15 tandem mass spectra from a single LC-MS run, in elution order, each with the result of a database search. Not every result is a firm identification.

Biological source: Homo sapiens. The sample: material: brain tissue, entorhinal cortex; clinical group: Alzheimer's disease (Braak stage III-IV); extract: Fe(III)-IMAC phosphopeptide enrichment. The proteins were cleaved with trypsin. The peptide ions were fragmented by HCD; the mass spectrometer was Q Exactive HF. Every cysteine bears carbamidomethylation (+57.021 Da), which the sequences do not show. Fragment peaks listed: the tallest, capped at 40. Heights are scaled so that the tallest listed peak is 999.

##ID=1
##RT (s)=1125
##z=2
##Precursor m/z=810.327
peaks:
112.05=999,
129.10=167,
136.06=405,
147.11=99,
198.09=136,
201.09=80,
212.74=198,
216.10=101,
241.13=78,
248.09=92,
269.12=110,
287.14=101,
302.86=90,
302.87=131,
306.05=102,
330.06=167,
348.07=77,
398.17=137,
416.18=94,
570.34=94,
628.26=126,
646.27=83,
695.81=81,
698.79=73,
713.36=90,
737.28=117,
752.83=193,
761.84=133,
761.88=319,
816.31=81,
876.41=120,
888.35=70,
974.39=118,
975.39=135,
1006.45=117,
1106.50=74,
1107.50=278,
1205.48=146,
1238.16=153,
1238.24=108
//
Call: AGSAETESATKAS(+79.97)TDN
P(correct): 50%
Competing matches: AGSAETESATKAST(+79.97)DN (confidence 20%); AGSAETESAT(+79.97)KASTDN (confidence 15%)
The peaks do not settle the modification site.
Fragment ions (best match): 398.17: b5-H2O, 198.09: b3-H2O, 975.39: y9 isotope, 628.26: b7-H2O, 876.41: y9-H3PO4, 974.39: y9, 269.12: b4-H2O, 216.10: b3, 287.14: b4, 416.18: b5, 248.09: y2, 646.27: b7, 816.31: y7, 1106.50: y11-H3PO4

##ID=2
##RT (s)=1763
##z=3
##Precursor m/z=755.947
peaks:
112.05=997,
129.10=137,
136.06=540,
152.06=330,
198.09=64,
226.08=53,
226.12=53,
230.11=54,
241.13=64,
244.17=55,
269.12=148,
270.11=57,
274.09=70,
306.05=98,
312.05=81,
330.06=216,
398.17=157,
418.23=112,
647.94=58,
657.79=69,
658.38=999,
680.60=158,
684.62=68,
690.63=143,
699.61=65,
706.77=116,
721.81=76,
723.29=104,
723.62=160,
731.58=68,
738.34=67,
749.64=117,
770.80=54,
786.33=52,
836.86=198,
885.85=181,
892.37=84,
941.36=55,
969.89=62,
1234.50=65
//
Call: AGS(+79.97)AETES(+79.97)ATKASTDNS(+79.97)PSSK
P(correct): 40%
Competing matches: AGS(+79.97)AETESATKAS(+79.97)TDNS(+79.97)PSSK (confidence 15%); AGS(+79.97)AETES(+79.97)ATKAS(+79.97)TDNSPSSK (confidence 10%); AGS(+79.97)AETESATKAST(+79.97)DNS(+79.97)PSSK (confidence 5%)
The peaks do not settle the modification site.
Fragment ions (best match): 836.86: y16-H3PO4++, 885.85: y16++, 723.62: precursor-H3PO4+++ isotope, 398.17: b5-H3PO4, 269.12: b4-H3PO4, 129.10: y1-H2O, 418.23: y4, 723.29: precursor-H3PO4+++, 721.81: y14-H3PO4++, 198.09: b3-H3PO4, 941.36: y17-H2O++, 770.80: y14++, 786.33: y15-H3PO4++

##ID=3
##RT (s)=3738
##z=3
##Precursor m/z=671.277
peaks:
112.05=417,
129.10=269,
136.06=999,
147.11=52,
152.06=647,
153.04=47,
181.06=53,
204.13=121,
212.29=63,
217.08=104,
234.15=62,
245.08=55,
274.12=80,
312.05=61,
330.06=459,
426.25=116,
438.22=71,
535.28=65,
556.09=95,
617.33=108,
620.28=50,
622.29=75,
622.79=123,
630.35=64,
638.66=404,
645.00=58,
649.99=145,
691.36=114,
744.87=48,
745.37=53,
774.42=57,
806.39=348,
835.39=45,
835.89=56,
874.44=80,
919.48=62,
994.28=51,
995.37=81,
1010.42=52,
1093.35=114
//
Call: DES(+79.97)NEHSDVIDSQELSK
P(correct): 50%
Competing matches: DESNEHS(+79.97)DVIDSQELSK (confidence 40%)
The peaks do not settle the modification site.
Fragment ions (best match): 806.39: y7, 129.10: y1-H2O, 691.36: y6, 1093.35: b9, 217.08: a2, 995.37: b9-H3PO4, 919.48: y8, 234.15: y2, 835.89: y15-H3PO4++ isotope, 245.08: b2, 147.11: y1, 994.28: b8, 835.39: y15-H3PO4++

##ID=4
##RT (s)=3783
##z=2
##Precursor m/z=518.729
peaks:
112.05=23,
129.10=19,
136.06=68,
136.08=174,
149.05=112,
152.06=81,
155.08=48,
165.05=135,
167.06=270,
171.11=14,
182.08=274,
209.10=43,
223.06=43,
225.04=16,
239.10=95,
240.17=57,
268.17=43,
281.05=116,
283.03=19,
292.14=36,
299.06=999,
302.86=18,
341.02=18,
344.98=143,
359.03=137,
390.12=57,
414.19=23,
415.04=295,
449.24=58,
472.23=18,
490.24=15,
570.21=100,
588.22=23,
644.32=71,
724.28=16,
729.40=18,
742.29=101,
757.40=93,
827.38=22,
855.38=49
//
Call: AHT(+79.97)PTPGIY
P(correct): 98%
Competing matches: nothing close
Bonds covered: 5 of 8; Specificity: one end was not made by the enzyme
Fragment ions: 182.08: y1, 136.08: imm Y, 742.29: b7, 570.21: b5-H2O, 757.40: b8-H3PO4, 644.32: b7-H3PO4, 449.24: y4, 390.12: b3, 855.38: b8, 209.10: b2, 268.17: int PGI, 292.14: b3-H3PO4, 588.22: b5, 827.38: a8, 724.28: b7-H2O, 490.24: b5-H3PO4

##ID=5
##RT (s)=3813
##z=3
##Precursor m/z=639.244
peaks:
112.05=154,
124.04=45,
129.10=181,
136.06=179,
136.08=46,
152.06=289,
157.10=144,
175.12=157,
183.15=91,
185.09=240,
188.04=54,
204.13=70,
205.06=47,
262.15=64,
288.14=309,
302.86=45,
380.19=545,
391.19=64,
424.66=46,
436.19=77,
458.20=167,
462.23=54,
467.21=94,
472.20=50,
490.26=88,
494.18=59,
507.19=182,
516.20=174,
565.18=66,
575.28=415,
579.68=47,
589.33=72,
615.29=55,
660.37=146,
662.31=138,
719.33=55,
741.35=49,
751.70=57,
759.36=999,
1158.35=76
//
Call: TS(+79.97)SKES(+79.97)S(+79.97)PIPSPTSDR
P(correct): 20%
Competing matches: TSS(+79.97)KES(+79.97)S(+79.97)PIPSPTSDR (confidence 15%); TS(+79.97)S(+79.97)KESS(+79.97)PIPSPTSDR (confidence 15%); T(+79.97)SSKES(+79.97)S(+79.97)PIPSPTSDR (confidence 10%)
The peaks do not settle the modification site.
Fragment ions (best match): 759.36: y7, 380.19: y7++, 575.28: y5, 288.14: y5++, 185.09: int PS, 175.12: y1, 157.10: int PS-CO, 662.31: y6, 741.35: y7-H2O

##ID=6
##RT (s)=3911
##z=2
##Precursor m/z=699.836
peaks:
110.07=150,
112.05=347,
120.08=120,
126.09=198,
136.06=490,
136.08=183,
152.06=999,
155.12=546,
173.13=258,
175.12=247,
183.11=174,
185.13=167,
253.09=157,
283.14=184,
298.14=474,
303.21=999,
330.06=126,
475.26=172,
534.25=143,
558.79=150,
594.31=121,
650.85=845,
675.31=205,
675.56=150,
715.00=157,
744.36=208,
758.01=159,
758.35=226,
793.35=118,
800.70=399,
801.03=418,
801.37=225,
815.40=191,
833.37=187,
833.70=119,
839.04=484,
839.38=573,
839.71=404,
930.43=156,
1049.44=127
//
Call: LAADES(+79.97)TGSIAKR
P(correct): 45%
Competing matches: LAADEST(+79.97)GSIAKR (confidence 10%); LAADESTGS(+79.97)IAKR (confidence 10%)
The peaks do not settle the modification site.
Fragment ions (best match): 303.21: y2, 650.85: precursor-H3PO4++, 175.12: y1, 185.13: b2, 558.79: y11-H3PO4++, 594.31: y12-H3PO4++

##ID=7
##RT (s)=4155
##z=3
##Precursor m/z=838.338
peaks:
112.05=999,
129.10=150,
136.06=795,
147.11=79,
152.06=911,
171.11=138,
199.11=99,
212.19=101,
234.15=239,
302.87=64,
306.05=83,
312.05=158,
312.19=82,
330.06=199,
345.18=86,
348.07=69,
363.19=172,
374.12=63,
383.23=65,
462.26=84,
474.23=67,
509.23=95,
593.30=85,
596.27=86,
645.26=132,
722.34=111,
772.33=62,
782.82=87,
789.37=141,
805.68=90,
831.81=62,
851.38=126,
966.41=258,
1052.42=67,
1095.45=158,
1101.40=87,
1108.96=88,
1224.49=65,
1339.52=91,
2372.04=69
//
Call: TPLATHQS(+79.97)EEDEEDEEMVESK
P(correct): 80%
Competing matches: TPLAT(+79.97)HQSEEDEEDEEMVESK (confidence 15%)
The peaks do not settle the modification site.
Fragment ions (best match): 966.41: y8, 234.15: y2, 363.19: y3, 1095.45: y9, 129.10: y1-H2O, 171.11: a2, 645.26: b11++, 851.38: y7, 722.34: y6, 199.11: b2, 1339.52: y11, 805.68: precursor-H3PO4+++, 1108.96: y19-H3PO4++, 1101.40: y18++, 782.82: b14-H3PO4++, 596.27: b11-H3PO4++, 345.18: y3-H2O, 593.30: y5, 462.26: y4, 312.19: b3, 147.11: y1, 474.23: b9-H3PO4++, 1052.42: y18-H3PO4++, 383.23: b4, 1224.49: y10, 374.12: int EED, 831.81: b14++

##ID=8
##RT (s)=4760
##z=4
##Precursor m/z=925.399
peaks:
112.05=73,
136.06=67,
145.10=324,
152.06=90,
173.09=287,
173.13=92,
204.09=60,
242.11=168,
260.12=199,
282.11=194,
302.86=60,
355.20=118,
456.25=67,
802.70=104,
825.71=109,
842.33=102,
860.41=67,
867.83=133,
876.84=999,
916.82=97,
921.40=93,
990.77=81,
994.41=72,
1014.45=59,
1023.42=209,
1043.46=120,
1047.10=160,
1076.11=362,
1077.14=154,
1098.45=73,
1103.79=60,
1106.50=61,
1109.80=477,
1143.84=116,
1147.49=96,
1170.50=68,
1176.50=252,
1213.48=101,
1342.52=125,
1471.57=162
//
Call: TASLTSASSVDGSRPQACTHSESSEGLGQVNHT(+79.97)ME
P(correct): 10%
Competing matches: TASLTSASSVDGSRPQACTHSESS(+79.97)EGLGQVNHTME (confidence 5%); TASLTSAS(+79.97)SVDGSRPQACTHSESSEGLGQVNHTME (confidence 5%); TASLTSASS(+79.97)VDGSRPQACTHSESSEGLGQVNHTME (confidence 5%)
The peaks do not settle the modification site.
Fragment ions (best match): 145.10: a2, 173.09: b2, 260.12: b3, 242.11: b3-H2O, 355.20: b4-H2O, 456.25: b5-H2O

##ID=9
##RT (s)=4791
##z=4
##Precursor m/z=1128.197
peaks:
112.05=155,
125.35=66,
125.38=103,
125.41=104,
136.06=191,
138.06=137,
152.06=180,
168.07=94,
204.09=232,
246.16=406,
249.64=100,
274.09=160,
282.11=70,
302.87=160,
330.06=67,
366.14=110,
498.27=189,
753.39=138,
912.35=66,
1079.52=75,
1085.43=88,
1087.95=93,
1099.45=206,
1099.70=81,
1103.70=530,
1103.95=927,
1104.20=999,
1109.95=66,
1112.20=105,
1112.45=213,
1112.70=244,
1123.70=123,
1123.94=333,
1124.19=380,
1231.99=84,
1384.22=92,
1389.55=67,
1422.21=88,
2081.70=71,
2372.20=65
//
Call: RQQDAEIEDNT(+79.97)N(+0.98)GSPASEDTPEEEEEEEEEEEPASPPER selected as M+1
P(correct): 20%
Competing matches: RQQDAEIEDNTNGS(+79.97)PASEDTPEEEEEEEEEEEPASPPER selected as M+2 (confidence 5%)
Fragment ions (best match): 1124.19: precursor-NH3++++ 2nd isotope, 1123.94: precursor-NH3++++ isotope, 498.27: y4, 753.39: y7, 1123.70: precursor-NH3++++, 249.64: y4++

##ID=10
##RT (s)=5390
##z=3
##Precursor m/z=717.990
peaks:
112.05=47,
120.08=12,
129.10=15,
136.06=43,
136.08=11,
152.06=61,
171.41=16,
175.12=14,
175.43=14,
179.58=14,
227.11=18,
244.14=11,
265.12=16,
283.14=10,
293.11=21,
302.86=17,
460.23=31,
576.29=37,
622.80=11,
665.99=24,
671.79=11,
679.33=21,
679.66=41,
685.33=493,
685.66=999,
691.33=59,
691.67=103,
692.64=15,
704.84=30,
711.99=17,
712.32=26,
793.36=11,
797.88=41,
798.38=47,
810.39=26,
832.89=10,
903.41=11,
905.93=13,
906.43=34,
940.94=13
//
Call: SRFS(+79.97)WGAEGQRPGFGYGGR
P(correct): 90%
Competing matches: nothing close
Bonds covered: 6 of 18; Specificity: one end was not made by the enzyme
Fragment ions: 685.66: precursor-H3PO4+++ isotope, 685.33: precursor-H3PO4+++, 798.38: y15++ isotope, 797.88: y15++, 576.29: y11++, 460.23: b4-H3PO4, 704.84: y14++, 712.32: precursor-NH3+++, 810.39: y8, 227.11: b2-NH3, 711.99: precursor-H2O+++, 175.12: y1, 905.93: y17-H3PO4++, 120.08: imm F, 244.14: b2, 793.36: y8-NH3, 136.08: imm Y, 671.79: b11++, 903.41: b8-H3PO4, 622.80: b11-H3PO4++

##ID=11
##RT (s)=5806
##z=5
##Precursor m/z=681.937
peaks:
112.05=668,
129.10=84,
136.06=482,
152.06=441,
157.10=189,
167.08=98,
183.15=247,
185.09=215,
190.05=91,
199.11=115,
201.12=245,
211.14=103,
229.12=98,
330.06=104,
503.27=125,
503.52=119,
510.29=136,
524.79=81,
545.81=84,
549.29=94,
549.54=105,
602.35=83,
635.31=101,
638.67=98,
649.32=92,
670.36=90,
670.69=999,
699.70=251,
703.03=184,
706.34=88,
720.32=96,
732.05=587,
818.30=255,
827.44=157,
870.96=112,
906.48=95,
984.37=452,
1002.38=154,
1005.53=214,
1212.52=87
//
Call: TPS(+79.97)PPEEPSPLPSPTASPN(+0.98)HTLAPASPAPARPR
P(correct): 90%
Competing matches: nothing close
Bonds covered: 12 of 32
Fragment ions: 670.69: y20+++, 732.05: y22+++, 984.37: b9-H2O, 818.30: b7, 699.70: y21+++, 183.15: int PL-CO, 185.09: int PS, 1005.53: y20++, 157.10: int PS-CO, 827.44: y16++, 1002.38: b9, 510.29: y10++, 199.11: b2, 870.96: y17++, 211.14: int PL, 167.08: int PS-H2O, 720.32: b7-H3PO4, 906.48: y18++, 1212.52: b11, 545.81: y11++, 602.35: y12++

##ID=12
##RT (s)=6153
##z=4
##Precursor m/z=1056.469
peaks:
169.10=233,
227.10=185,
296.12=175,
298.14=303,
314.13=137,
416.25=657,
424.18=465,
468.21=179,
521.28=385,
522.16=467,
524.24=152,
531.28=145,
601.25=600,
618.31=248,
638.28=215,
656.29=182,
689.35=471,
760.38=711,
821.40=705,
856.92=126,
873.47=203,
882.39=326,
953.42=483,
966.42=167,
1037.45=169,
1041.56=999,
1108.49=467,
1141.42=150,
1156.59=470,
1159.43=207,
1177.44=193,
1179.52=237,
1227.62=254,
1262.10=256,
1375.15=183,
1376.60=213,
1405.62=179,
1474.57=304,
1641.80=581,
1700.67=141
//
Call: unassigned

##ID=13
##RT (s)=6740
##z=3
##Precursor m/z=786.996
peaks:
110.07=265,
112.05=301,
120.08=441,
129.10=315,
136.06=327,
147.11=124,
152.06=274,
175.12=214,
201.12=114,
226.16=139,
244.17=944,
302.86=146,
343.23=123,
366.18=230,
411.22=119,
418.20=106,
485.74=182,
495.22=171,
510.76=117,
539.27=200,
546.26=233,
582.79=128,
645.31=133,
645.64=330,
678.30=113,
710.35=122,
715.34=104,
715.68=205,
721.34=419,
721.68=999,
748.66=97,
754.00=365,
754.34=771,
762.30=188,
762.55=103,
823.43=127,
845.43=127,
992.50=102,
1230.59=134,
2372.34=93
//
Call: DLHESSFS(+79.97)LSGS(+79.97)QIDDHVPK selected as M+1
P(correct): 40%
Competing matches: DLHES(+79.97)SFSLSGS(+79.97)QIDDHVPK selected as M+1 (confidence 30%); DLHESS(+79.97)FSLSGS(+79.97)QIDDHVPK selected as M+1 (confidence 20%)
The peaks do not settle the modification site.
Fragment ions (best match): 244.17: y2, 754.34: precursor-H3PO4+++ isotope, 120.08: imm F, 754.00: precursor-H3PO4+++, 129.10: y1-H2O, 110.07: imm H, 366.18: b3, 539.27: y10-H3PO4++, 495.22: b4, 226.16: y2-H2O, 582.79: y11-H3PO4++, 823.43: y7, 147.11: y1, 343.23: y3, 710.35: y6, 510.76: y9-H3PO4++, 201.12: a2

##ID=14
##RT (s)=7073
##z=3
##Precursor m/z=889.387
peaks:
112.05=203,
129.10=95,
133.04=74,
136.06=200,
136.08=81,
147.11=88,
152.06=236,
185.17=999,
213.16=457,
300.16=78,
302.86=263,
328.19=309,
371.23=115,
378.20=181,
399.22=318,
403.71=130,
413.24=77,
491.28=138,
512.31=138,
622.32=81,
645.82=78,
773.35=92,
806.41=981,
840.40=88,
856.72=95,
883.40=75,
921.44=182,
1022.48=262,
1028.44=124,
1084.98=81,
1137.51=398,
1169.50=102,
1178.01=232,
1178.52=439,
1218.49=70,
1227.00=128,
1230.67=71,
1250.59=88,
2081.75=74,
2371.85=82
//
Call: LVDAICDKMS(+79.97)DSLDTDPSMLGSSK selected as M+1
P(correct): 65%
Competing matches: LVDAICDKMSDS(+79.97)LDTDPSMLGSSK selected as M+1 (confidence 35%)
The peaks do not settle the modification site.
Fragment ions (best match): 185.17: a2, 806.41: y8, 213.16: b2, 1178.52: y22-H3PO4++ isotope, 1137.51: y11, 399.22: b4, 328.19: b3, 1022.48: y10, 1178.01: y22-H3PO4++, 921.44: y9, 378.20: y4, 512.31: b5, 491.28: y5, 403.71: y8++, 1227.00: y22++, 1028.44: y19-H3PO4++, 371.23: a4, 129.10: y1-H2O, 773.35: b14-H3PO4++, 1250.59: y12, 147.11: y1, 1084.98: y20-H3PO4++, 622.32: y6, 300.16: int DAI, 133.04: imm C(cam), 1218.49: y22-NH3++

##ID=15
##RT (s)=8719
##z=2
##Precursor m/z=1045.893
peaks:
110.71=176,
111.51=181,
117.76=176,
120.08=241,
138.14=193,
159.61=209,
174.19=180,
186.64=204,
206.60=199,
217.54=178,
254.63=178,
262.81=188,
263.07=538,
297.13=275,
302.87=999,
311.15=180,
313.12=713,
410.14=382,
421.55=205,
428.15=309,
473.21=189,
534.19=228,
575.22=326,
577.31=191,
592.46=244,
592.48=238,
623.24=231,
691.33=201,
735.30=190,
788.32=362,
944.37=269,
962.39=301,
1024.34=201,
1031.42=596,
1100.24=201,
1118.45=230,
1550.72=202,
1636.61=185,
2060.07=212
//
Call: EGGSGS(+79.97)PSFSSPMDIFDM(+15.99)F
P(correct): 50%
Competing matches: EGGSGSPS(+79.97)FSSPMDIFDM(+15.99)F (confidence 25%); EGGS(+79.97)GSPSFSSPMDIFDM(+15.99)F (confidence 5%)
The peaks do not settle the modification site.
Fragment ions (best match): 313.12: y2, 1031.42: y8, 410.14: y3-H2O, 788.32: b9-H3PO4, 575.22: y4, 428.15: y3, 962.39: b11-H3PO4, 120.08: imm F, 1118.45: y9